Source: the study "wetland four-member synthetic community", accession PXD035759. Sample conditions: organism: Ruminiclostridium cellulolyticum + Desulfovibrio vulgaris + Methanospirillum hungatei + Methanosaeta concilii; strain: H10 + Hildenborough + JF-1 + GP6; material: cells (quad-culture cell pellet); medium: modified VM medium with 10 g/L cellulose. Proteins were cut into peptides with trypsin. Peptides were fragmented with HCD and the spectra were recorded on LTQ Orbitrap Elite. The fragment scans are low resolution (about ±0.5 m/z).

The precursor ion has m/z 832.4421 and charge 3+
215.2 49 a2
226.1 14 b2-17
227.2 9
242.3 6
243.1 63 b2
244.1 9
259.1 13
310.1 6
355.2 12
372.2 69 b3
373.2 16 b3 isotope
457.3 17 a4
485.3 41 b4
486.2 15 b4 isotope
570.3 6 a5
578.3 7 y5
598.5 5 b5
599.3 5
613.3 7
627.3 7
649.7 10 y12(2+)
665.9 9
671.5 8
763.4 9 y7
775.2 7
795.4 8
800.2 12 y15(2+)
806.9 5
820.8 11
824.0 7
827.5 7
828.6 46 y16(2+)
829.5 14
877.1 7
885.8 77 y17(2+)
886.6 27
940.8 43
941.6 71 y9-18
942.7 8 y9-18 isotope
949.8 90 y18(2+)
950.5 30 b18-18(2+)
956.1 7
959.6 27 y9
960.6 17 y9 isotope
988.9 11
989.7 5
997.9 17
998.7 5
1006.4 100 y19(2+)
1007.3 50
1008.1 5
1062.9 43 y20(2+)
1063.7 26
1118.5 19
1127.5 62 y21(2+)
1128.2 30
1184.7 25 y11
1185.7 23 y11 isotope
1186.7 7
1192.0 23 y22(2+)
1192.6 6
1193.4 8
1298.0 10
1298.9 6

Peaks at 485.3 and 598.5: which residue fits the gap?
Difference 113.2, in line with leucine or isoleucine (L/I) (residue mass 113.1).

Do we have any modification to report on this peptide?
No, nothing to report.

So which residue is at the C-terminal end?
Lysine [K].

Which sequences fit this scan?
IEEIIQNGGEDLPKPVGQNIGFK, probability 99%

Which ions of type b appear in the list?
b2, b3, b4 and b5.

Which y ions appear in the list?
y5, y7, y9, y11, y12, y15, y16, y17, y18, y19, y20, y21 and y22.

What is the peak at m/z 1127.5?
Ion: y21(2+). m/z: 1127.5. Corresponds to the last 21 residues (EIIQNGGEDLPKPVGQNIGFK), charge 2+.

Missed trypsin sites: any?
Zero missed sites.